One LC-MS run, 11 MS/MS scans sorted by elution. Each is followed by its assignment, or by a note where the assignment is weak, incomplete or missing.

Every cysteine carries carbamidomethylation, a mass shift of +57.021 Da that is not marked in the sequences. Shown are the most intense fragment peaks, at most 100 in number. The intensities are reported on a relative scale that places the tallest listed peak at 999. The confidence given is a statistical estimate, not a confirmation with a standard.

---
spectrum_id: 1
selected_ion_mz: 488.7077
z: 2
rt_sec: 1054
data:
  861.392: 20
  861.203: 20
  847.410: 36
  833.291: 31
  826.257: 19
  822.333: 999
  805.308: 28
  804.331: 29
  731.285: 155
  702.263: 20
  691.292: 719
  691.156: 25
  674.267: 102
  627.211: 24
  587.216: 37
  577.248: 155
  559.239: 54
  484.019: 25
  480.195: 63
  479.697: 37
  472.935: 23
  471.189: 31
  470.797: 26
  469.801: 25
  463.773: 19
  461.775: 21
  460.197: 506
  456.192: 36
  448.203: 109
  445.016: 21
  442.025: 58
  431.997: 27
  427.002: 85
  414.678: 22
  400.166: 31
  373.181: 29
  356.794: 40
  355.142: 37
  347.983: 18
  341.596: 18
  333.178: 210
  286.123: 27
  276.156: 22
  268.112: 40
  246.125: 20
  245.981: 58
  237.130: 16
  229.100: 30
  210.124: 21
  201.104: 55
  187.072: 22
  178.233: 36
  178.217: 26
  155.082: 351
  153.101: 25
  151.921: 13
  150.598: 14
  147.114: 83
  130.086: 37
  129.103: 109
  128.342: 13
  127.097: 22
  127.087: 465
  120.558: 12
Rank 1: GPMNEDGEK
Estimated confidence: 75%
Precursor neutral mass: 975.401 Da
Peak annotations: y1 (147.11), y2 (276.16), y3 (333.18), y4 (448.20), y5 (577.25), y6 (691.29), y7 (822.33), y8^2+ (460.20), b2 (155.08), b3 (286.12), b4 (400.17), y1-18 (129.10), y1-17 (130.09), y5-18 (559.24), y6-17 (674.27), y7-17 (805.31), b3-18 (268.11), b6-17 (627.21), a2 (127.09), p-18^2+ (479.70), p-17^2+ (480.20), GE internal (187.07), PM-28 internal (201.10), PM internal (229.10), PMNED internal (587.22)

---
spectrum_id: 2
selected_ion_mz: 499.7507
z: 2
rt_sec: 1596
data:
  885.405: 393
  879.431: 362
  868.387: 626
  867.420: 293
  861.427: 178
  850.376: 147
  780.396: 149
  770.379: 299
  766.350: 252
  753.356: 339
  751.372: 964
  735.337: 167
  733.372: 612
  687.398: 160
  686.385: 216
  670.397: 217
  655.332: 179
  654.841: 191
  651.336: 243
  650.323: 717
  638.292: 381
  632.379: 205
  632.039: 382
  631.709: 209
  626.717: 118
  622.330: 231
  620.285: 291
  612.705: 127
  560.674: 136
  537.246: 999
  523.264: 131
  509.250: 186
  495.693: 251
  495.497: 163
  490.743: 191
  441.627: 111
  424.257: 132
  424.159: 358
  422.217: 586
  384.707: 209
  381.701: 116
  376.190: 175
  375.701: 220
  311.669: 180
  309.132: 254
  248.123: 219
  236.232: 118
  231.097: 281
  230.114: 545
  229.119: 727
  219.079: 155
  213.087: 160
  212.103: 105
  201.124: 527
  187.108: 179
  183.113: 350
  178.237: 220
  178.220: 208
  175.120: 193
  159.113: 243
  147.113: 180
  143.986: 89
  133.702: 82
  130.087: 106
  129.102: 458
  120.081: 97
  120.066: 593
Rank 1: LDGNHITQT
Estimated confidence: 99%
Molecular formula: C41H67N13O16
Calculated monoisotopic mass: 997.4829 Da
Precursor neutral mass: 997.487 Da
Peak annotations: y1 (120.07), y2 (248.12), y7 (770.38), y8 (885.41), b2 (229.12), b5 (537.25), b6 (650.32), b7 (751.37), b7^2+ (376.19), b8 (879.43), y2-18 (230.11), y2-17 (231.10), y7-17 (753.36), y8-17 (868.39), b7-18 (733.37), b8-18 (861.43), a2 (201.12), a5 (509.25), a6 (622.33), p-18^2+ (490.74), GNH internal (309.13), GNHI internal (422.22), DGNH internal (424.16)

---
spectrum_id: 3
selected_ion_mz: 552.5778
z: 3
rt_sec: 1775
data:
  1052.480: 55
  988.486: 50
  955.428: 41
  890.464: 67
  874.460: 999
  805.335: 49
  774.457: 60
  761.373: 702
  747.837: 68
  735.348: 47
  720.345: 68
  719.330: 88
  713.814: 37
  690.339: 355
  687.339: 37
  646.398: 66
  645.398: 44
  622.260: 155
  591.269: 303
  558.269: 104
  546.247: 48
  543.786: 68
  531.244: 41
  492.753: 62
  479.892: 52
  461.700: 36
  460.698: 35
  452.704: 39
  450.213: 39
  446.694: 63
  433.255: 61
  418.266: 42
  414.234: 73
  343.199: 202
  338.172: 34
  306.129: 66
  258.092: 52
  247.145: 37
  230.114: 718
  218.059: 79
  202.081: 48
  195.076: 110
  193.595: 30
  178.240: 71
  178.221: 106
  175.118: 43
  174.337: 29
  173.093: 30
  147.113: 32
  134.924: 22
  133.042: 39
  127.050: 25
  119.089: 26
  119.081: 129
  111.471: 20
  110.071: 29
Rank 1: CGPCKPGYIGDQM[+15.9949]R picked at isotope +1
Estimated confidence: 90%
Molecular formula: C67H107N21O22S3
Calculated monoisotopic mass: 1653.7062 Da
Precursor neutral mass: 1654.712 Da (M+1 peak)
Peak annotations: y1 (175.12), y3 (450.21), y5 (622.26), y6 (735.35), y8 (955.43), y9 (1052.48), y12^2+ (719.33), y12^3+ (479.89), y13^2+ (747.84), b2 (218.06), b8^2+ (460.70), y9-64 (988.49), a1 (133.04), p-18^3+ (546.25)

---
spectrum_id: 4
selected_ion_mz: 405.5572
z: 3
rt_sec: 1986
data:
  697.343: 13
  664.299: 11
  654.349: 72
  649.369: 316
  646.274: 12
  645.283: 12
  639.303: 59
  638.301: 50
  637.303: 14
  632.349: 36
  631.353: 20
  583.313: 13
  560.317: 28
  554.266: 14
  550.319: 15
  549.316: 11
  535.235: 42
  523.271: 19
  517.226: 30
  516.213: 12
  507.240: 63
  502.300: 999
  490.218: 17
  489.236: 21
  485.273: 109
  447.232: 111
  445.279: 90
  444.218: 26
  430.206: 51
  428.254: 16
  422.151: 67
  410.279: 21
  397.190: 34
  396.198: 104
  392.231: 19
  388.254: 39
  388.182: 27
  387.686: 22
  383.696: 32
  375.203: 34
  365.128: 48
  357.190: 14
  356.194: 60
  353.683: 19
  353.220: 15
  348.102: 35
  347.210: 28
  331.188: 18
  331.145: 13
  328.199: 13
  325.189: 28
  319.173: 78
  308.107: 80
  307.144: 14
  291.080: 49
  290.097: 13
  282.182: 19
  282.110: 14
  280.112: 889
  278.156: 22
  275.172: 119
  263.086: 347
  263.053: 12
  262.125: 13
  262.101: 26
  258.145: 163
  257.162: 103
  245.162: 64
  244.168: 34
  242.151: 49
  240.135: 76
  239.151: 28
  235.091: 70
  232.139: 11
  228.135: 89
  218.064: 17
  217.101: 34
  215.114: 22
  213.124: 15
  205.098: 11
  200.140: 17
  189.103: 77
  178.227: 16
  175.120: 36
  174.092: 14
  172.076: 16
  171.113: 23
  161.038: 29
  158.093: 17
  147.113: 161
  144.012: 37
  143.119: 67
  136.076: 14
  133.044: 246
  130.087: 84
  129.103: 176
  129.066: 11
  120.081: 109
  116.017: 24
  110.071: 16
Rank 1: DEKPLALQSGR picked at isotope +1
Estimated confidence: 80%
Precursor neutral mass: 1213.650 Da (M+1 peak)
Peak annotations: y1 (175.12), y2 (232.14), y3 (319.17), y4 (447.23), y5 (560.32), y6 (631.35), b5 (583.31), b6 (654.35), y1-17 (158.09), y2-17 (215.11), y4-17 (430.21)

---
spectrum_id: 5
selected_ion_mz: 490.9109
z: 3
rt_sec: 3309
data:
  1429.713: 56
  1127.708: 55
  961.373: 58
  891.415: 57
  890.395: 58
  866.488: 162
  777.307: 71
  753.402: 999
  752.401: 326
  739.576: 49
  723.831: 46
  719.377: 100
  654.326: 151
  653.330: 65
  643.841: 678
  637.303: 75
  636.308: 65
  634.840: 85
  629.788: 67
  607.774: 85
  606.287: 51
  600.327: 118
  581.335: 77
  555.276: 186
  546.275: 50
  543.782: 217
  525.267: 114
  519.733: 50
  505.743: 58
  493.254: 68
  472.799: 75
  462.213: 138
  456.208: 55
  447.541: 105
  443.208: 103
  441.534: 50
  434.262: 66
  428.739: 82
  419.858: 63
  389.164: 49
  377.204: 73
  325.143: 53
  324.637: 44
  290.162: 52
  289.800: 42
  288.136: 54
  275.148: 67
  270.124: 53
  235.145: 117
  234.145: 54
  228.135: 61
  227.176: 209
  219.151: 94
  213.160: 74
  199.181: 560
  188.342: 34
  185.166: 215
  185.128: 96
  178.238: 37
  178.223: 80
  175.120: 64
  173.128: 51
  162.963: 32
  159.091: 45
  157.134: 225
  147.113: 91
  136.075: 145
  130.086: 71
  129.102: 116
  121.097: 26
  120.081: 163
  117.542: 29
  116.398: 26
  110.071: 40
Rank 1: LVPREELFVTSK, carrying an iron(III) ion in place of three protons (+52.911 Da) at an undetermined site
Estimated confidence: 40%
Precursor neutral mass: 1469.711 Da
Peak annotations: y1 (147.11), y2 (234.15), y4 (434.26), y5 (581.34), y10^2+ (629.79), b2 (213.16), b5^2+ (324.64), b6 (777.31), b6^2+ (389.16), b7 (890.40), y1-18 (129.10), y1-17 (130.09), a2 (185.17), imm(F) (120.08)

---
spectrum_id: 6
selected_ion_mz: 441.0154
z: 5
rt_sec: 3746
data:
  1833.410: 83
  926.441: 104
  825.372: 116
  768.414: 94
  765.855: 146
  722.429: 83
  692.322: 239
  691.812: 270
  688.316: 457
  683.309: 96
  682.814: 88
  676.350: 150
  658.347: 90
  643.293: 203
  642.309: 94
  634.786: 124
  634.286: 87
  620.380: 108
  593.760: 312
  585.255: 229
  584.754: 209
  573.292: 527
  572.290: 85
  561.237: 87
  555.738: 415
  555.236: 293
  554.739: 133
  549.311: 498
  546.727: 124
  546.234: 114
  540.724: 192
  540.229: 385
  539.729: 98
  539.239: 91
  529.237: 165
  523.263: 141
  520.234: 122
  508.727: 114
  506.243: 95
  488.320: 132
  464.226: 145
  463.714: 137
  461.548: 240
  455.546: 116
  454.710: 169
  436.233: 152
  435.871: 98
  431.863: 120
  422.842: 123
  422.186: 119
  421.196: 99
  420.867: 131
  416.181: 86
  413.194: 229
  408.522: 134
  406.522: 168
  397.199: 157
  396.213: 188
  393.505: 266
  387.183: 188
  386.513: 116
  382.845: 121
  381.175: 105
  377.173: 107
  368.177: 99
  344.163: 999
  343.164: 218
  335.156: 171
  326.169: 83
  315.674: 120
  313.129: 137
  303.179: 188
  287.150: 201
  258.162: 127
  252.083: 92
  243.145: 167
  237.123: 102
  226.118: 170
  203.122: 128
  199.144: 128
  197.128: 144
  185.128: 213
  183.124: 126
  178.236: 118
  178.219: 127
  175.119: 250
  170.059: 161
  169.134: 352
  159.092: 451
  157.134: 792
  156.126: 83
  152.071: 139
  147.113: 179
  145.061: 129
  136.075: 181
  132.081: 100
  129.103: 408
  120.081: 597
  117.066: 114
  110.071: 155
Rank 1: GSWVNKFPVEMTHN[+0.9840]HNFR
Estimated confidence: 99%
Molecular formula: C99H141N29O27S
Calculated monoisotopic mass: 2200.0272 Da
Precursor neutral mass: 2200.041 Da
Peak annotations: y1 (175.12), y3 (436.23), y4 (573.29), y4^2+ (287.15), y5 (688.32), y6 (825.37), y6^2+ (413.19), y7^2+ (463.71), y8^2+ (529.24), y9^2+ (593.76), y10^2+ (643.29), y11^2+ (691.81), y11^3+ (461.55), b2 (145.06), y7-18^2+ (454.71), y8-18^2+ (520.23), y9-18^2+ (584.75), y10-18^2+ (634.29), y10-17^2+ (634.79), y11-18^2+ (682.81), y11-17^2+ (683.31), b3-18 (313.13), a2 (117.07), imm(H) (110.07), imm(F) (120.08), imm(W) (159.09), y9-18^2+ isotope (585.26)

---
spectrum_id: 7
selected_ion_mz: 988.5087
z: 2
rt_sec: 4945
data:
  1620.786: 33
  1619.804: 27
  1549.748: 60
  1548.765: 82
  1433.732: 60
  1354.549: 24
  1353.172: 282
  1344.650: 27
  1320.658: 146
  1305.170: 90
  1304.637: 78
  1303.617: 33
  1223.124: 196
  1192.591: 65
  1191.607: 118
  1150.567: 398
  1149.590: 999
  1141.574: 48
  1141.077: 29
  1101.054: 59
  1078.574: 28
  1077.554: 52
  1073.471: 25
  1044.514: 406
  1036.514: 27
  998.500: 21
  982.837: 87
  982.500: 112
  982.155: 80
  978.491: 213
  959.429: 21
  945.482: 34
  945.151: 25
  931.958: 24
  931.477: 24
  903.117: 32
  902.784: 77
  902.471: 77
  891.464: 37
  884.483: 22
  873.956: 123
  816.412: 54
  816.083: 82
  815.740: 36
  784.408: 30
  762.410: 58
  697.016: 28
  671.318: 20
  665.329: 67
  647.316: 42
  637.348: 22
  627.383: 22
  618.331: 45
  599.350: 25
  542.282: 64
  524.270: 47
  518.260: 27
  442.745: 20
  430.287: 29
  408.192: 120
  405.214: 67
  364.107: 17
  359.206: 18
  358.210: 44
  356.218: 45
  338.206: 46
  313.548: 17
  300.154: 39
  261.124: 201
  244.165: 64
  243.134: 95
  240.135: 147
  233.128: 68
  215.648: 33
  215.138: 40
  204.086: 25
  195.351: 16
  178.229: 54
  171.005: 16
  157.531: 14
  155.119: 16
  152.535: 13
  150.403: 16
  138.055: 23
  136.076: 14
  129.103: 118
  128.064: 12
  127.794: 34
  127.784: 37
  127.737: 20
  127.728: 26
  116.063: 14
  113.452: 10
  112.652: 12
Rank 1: ELLADIENVSEYQLNPK picked at isotope +1
Estimated confidence: 99%
Molecular formula: C87H139N21O31
Calculated monoisotopic mass: 1973.9946 Da
Precursor neutral mass: 1975.003 Da (M+1 peak)
Peak annotations: y2 (244.17), y3 (358.21), y5 (599.35), y6 (762.41), y7 (891.46), y8 (978.49), y9 (1077.55), y10 (1191.61), y11 (1320.66), y12 (1433.73), y13 (1548.77), y14 (1619.80), b2 (243.13), b3 (356.22), b5 (542.28), b7 (784.41), y1-18 (129.10), y11-17 (1303.62), b3-18 (338.21), b5-18 (524.27), b6-18 (637.35), a2 (215.14), LAD internal (300.15), YQL internal (405.21), imm(Y) (136.08)

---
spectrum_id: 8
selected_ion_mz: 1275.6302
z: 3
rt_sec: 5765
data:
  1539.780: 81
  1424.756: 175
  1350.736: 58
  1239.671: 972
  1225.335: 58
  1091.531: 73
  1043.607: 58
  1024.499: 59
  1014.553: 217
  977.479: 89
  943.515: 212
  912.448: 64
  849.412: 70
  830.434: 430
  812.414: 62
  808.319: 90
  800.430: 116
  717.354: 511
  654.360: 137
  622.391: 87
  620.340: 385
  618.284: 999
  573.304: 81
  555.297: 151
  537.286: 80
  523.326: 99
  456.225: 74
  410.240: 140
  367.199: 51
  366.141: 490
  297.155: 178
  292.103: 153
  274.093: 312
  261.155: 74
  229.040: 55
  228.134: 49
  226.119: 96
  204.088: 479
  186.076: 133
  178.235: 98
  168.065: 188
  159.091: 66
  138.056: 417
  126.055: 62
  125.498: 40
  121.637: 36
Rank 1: LSWSVVQGPFDSFVVQYQDTDGQPQALLVGGDQNK picked at isotope +2
Estimated confidence: 85%
Molecular formula: C171H256N44O56
Calculated monoisotopic mass: 3821.8537 Da
Precursor neutral mass: 3823.869 Da (M+2 peak)
Peak annotations: y2 (261.16), y6 (618.28), y7 (717.35), y8 (830.43), y9 (943.52), y10 (1014.55), y12 (1239.67), y12^2+ (620.34), y14 (1424.76), y15 (1539.78), b5 (573.30), b7 (800.43), b4-18 (456.23), b5-18 (555.30), b6-18 (654.36), QP internal (226.12), VQ internal (228.13), PQA internal (297.16), PQAL internal (410.24), PQALL internal (523.33), PQALLV internal (622.39), imm(W) (159.09)

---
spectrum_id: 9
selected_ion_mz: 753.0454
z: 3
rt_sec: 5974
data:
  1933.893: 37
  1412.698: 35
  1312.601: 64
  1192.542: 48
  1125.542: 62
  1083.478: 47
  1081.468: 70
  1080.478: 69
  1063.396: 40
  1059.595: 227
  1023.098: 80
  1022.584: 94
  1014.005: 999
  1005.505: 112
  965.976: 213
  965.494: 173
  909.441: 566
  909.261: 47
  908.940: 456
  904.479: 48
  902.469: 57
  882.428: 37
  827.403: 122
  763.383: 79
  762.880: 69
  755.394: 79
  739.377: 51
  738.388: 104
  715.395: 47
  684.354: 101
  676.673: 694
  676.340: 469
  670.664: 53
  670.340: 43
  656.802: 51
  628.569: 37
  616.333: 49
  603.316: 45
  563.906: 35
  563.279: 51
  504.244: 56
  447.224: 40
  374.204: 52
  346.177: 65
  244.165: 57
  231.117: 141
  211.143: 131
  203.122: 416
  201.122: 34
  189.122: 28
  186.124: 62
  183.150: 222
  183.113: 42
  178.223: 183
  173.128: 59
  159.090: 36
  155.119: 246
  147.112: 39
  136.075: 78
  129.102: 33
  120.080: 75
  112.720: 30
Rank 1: VMPLYELVTATDFAYSSTVK, carrying a sodium ion in place of a proton (+21.982 Da) at an undetermined site
Estimated confidence: 90%
Precursor neutral mass: 2256.114 Da
Peak annotations: y1 (147.11), y6 (684.35), y7 (755.39), y8 (902.47), y12 (1312.60), y12^2+ (656.80), y14^2+ (762.88), y15^2+ (827.40), y16^2+ (908.94), y17^2+ (965.49), y18^2+ (1014.01), y18^3+ (676.34), b2 (231.12), y1-18 (129.10), y18-17^2+ (1005.51), a2 (203.12), PLYEL internal (616.33), imm(F) (120.08), imm(Y) (136.08), y18^3+ isotope (676.67), y14^2+ isotope (763.38), y16^2+ isotope (909.44)

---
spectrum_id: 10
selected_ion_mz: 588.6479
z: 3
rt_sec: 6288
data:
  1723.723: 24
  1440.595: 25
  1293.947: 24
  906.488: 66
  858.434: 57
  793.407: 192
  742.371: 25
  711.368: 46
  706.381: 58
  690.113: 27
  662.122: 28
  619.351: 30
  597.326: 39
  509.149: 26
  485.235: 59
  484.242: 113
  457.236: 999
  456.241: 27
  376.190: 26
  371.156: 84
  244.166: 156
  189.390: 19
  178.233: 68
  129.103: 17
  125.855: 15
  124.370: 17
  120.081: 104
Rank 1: [+26.0157]-AGTDLLNFLSSFIDPK
Estimated confidence: 85%
Calculated monoisotopic mass: 1762.9142 Da
Precursor neutral mass: 1762.922 Da
Peak annotations: y2 (244.17), y5 (619.35), y6 (706.38), y7 (793.41), y8 (906.49), b4 (371.16), b5 (484.24), b6 (597.33), b7 (711.37), b8 (858.43), y1-18 (129.10), FID internal (376.19), imm(F) (120.08)

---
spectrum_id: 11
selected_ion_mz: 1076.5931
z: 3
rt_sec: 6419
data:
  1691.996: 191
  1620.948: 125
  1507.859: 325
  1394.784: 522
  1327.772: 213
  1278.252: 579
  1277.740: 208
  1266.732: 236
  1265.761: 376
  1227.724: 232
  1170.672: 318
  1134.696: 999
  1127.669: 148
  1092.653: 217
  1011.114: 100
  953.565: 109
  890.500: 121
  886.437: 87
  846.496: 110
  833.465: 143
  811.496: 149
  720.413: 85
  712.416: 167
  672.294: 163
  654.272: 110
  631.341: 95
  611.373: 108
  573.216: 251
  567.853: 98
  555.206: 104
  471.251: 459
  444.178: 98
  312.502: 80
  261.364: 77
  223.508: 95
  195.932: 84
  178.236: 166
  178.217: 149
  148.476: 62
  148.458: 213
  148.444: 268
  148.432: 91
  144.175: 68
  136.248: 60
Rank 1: GGVDDEVTLSAYITIALLEMPLLVTHSIVR picked at isotope +2
Estimated confidence: 90%
Molecular formula: C145H241N35O45S
Calculated monoisotopic mass: 3224.7367 Da
Precursor neutral mass: 3226.757 Da (M+2 peak)
Peak annotations: y5 (611.37), y6 (712.42), y10 (1134.70), y10^2+ (567.85), y11 (1265.76), y12 (1394.78), y13 (1507.86), y14 (1620.95), y15 (1692.00), y15^2+ (846.50), y17^2+ (953.57), y21^2+ (1170.67), y23^2+ (1277.74), b5 (444.18), b6 (573.22), b7 (672.29), b6-18 (555.21), b7-18 (654.27), y23^2+ isotope (1278.25)

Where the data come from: Protease: trypsin. MS2 spectra: HCD, acquired on Orbitrap Fusion Lumos.